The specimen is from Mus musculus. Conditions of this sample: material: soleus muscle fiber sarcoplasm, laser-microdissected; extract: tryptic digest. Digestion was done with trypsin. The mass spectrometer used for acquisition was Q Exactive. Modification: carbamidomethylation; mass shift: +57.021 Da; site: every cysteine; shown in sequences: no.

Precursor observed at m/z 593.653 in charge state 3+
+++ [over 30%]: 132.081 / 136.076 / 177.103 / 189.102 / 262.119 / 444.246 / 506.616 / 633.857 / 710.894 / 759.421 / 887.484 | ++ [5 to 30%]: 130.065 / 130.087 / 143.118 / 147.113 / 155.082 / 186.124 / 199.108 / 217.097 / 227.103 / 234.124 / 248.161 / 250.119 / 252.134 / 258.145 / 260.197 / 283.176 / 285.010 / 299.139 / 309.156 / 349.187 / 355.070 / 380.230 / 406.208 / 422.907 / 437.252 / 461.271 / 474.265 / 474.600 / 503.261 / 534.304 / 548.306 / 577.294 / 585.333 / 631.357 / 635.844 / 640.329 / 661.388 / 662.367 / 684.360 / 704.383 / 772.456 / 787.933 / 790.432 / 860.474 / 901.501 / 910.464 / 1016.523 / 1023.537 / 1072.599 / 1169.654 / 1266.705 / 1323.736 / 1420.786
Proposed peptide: unknown
Neutral mass: 1777.937 Da